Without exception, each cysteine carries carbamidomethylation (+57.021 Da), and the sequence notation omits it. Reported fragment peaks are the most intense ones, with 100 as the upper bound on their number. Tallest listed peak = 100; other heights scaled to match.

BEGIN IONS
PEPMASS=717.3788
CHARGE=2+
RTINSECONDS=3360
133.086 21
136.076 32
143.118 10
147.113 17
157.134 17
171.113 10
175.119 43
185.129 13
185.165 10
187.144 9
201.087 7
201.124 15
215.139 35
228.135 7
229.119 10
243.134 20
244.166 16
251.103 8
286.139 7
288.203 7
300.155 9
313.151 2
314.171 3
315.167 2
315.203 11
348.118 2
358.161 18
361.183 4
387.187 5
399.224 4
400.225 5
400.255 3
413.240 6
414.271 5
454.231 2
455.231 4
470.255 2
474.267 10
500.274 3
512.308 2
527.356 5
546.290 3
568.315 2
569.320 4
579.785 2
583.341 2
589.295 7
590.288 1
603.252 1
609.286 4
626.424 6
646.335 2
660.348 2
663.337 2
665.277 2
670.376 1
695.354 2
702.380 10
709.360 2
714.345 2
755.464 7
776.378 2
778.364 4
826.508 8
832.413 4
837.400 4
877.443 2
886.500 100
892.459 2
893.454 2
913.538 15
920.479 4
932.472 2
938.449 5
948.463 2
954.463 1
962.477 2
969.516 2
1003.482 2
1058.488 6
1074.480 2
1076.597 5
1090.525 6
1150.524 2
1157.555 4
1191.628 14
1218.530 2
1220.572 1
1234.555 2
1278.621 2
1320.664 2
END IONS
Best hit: LEDYSAEVIVAPK [99%]
Theoretical neutral mass: 1432.7450 Da | Precursor mass error: -1.3 ppm | Backbone bonds with an ion: 12 of 12 | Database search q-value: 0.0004 | Precursor neutral mass: 1432.743 Da
Fragment ions:
ion	m/z
imm Y	136.076
y1	147.113
a2	215.139
b2	243.134
y2	244.166
int AEV	300.155
y3	315.203
b3	358.161
int SAEV	387.187
int AEVI	413.240
y4	414.271
y5	527.356
y6	626.424
y7	755.464
y8	826.508
y9	913.538
y10	1076.597
y11	1191.628
y12	1320.664

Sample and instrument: Sample details: organism: Homo sapiens (ancient); material: dental calculus; extract: demineralized, SP3 protein extraction. Digested with trypsin. Instrument | Q Exactive.